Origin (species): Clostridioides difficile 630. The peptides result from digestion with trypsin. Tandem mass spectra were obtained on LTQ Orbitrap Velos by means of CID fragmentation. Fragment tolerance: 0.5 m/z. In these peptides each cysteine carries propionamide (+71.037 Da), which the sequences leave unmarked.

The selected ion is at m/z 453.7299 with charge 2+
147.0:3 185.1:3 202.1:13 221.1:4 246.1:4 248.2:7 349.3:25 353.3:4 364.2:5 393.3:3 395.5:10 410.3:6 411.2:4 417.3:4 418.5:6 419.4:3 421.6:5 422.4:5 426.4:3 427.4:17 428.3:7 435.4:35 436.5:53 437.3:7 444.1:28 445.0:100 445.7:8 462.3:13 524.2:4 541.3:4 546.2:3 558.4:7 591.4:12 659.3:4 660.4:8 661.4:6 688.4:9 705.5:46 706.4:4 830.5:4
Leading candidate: SNNEITTK
Certainty: 0.99
Modified residues: none | Calculated mass: 905.4454 Da | Precursor error: -0.2 ppm | Share of listed intensity explained: 54% | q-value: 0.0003 | Measured neutral mass: 905.445 Da | Residues whose order the peaks leave open: none
Labelled peaks:
y1: 147.0
b2-NH3: 185.1
b2: 202.1
y2: 248.2
y3: 349.3
y6 2+: 353.3
y7 2+: 410.3
precursor-H2O 2+: 445.0
precursor-NH3 2+: 445.7
y4: 462.3
b5-NH3: 541.3
b5: 558.4
y5: 591.4
b6: 659.3
y6-NH3: 688.4
y6: 705.5
y6 isotope: 706.4